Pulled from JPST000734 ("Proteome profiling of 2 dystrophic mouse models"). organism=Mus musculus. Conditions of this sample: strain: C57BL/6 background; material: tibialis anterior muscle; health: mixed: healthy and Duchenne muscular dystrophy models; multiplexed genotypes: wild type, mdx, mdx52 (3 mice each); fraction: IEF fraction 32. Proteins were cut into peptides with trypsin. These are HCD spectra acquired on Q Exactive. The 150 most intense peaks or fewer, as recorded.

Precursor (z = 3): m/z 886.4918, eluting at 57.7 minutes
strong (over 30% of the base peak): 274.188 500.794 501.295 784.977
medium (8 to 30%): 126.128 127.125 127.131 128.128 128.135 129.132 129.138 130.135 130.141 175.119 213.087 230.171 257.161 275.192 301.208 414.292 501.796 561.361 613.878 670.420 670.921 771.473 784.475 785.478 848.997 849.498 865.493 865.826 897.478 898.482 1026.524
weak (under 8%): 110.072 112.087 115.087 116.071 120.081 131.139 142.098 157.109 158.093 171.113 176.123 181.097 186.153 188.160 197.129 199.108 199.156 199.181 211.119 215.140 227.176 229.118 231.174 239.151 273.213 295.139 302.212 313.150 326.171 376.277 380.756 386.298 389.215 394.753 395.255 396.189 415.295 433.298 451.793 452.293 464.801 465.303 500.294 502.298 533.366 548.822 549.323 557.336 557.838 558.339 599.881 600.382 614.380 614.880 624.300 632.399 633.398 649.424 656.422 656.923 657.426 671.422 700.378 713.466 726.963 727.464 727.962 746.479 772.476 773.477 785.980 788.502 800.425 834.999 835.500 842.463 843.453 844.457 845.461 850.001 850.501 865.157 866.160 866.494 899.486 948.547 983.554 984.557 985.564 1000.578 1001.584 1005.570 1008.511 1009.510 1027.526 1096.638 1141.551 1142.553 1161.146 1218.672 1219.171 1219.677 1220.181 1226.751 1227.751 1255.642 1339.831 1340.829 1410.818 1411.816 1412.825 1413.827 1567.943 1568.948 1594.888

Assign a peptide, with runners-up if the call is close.
- [TMT6plex]-ALFARPDLLLLDEPTNM[Oxidation]LDVR - near certain, 99%

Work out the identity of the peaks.
112.087 imm(R-NH3), 120.081 imm(F), 126.128 reporter ion, 127.125 reporter ion, 127.131 reporter ion, 128.128 reporter ion, 128.135 reporter ion, 129.132 reporter ion, 129.138 reporter ion, 130.135 reporter ion, 130.141 reporter ion, 131.139 reporter ion, 157.109 y1-H2O, 158.093 y1-NH3, 171.113 int PT-CO, 175.119 y1, 176.123 y1 iso1, 181.097 int PT-H2O, 199.108 int PT, 199.181 int LL-CO, 213.087 int PD, 227.176 int LL, 229.118 int DL, 230.171 intact tag, 231.174 intact tag iso1, 257.161 y2-NH3, 273.213 a1, 274.188 y2, 275.192 y2 iso1, 295.139 int PTN-H2O, 301.208 b1, 302.212 b1 iso1, 313.150 int PTN, 326.171 int PDL, 386.298 a2, 389.215 y3, 394.753 b5²⁺, 395.255 b5²⁺ iso1, 414.292 b2, 415.295 b2 iso1, 500.794 b7²⁺, 501.295 b7²⁺ iso1, 501.796 b7²⁺ iso2, 502.298 b7²⁺ iso3, 533.366 a3, 548.822 b8-NH3²⁺, 549.323 b8-NH3²⁺ iso1, 557.336 b8²⁺, 557.838 b8²⁺ iso1, 558.339 b8²⁺ iso2, 561.361 b3, 613.878 b9²⁺, 614.380 b9²⁺ iso1, 614.880 b9²⁺ iso2, 632.399 b4, 633.398 b4 iso1, 670.420 b10²⁺, 670.921 b10²⁺ iso1, 671.422 b10²⁺ iso2, 726.963 b11²⁺, 727.464 b11²⁺ iso1, 727.962 b11²⁺ iso2, 771.473 b5-NH3, 772.476 b5-NH3 iso1, 773.477 b5-NH3 iso2, 784.475 b12²⁺, 784.977 b12²⁺ iso1, 785.478 b12²⁺ iso2, 785.980 b12²⁺ iso3, 788.502 b5, 800.425 y7-CH4SO, 848.997 b13²⁺, 849.498 b13²⁺ iso1, 850.001 b13²⁺ iso2, 850.501 b13²⁺ iso3, 865.157 prec-CH4SO³⁺, 865.493 prec-CH4SO³⁺ iso1, 865.826 prec-CH4SO³⁺ iso2, 866.160 prec-CH4SO³⁺ iso3, 897.478 y8-CH4SO, 898.482 y8-CH4SO iso1, 899.486 y8-CH4SO iso2, 983.554 b7-NH3, 984.557 b7-NH3 iso1, 985.564 b7-NH3 iso2, 1000.578 b7, 1001.584 b7 iso1, 1026.524 y9-CH4SO, 1027.526 y9-CH4SO iso1, 1096.638 b8-NH3, 1141.551 y10-CH4SO, 1142.553 y10-CH4SO iso1, 1226.751 b9, 1227.751 b9 iso1, 1339.831 b10, 1340.829 b10 iso1, 1567.943 b12, 1568.948 b12 iso1

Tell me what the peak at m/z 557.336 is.
The peak at m/z 557.336 is the ion b8²⁺, which here means the first 8 residues (ALFARPDL), charge 2+.

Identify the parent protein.
ATP-binding cassette sub-family F member 3 (Abcf3, Q8K268), residues 341 to 361.

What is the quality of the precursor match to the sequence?
Theoretical m/z 886.4893; mass error +2.8 ppm.

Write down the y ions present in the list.
y1, y2 and y3.